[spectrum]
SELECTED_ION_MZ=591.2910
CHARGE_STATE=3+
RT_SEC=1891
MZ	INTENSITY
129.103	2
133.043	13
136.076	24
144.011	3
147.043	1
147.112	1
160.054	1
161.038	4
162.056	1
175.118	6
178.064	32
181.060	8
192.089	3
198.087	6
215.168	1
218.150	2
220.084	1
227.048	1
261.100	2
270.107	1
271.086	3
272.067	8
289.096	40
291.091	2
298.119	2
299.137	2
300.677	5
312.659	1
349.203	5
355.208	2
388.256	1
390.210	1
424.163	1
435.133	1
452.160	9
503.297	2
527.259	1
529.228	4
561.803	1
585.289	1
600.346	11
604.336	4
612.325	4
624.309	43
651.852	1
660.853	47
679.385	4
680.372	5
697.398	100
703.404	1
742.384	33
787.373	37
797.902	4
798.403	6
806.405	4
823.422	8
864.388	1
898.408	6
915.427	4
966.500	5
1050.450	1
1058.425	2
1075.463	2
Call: C[+57.0215]QYPTRPGDPPLSQR 0.99
Modifications: carbamidomethylation on C1; Chemical formula: C75H118N24O24S; Monoisotopic mass: 1770.8472 Da; Mass error: +2.3 ppm; Share of listed intensity explained: 73%; Backbone bonds with an ion: 10 of 14; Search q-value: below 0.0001; Precursor neutral mass: 1770.851 Da; Order not fixed by the main ion series: C1-Q2, P7-D9, S13-Q14
Peak annotations: {"175.118": "y1", "390.210": "y3", "503.297": "y4", "600.346": "y5", "300.677": "y5^2", "697.398": "y6", "349.203": "y6^2", "966.500": "y9", "561.803": "y10^2", "612.325": "y11^2", "660.853": "y12^2", "742.384": "y13^2", "289.096": "b2", "452.160": "b3", "1075.463": "b9", "679.385": "y6-H2O", "680.372": "y6-NH3", "651.852": "y12-H2O^2", "797.902": "y14-NH3^2", "271.086": "b2-H2O", "272.067": "b2-NH3", "435.133": "b3-NH3", "1058.425": "b9-NH3", "529.228": "b9-H2O^2", "133.043": "a1", "261.100": "a2", "424.163": "a3", "585.289": "precursor-H2O^3", "270.107": "internal PGD", "355.208": "internal PTR", "624.309": "internal PTRPGD", "136.076": "imm. Y", "798.403": "y14-NH3^2+i"}

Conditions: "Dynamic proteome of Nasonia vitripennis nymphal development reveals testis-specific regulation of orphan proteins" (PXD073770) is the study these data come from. Source species: Nasonia vitripennis. Cleavage enzyme: trypsin. MS/MS acquired on Q Exactive HF.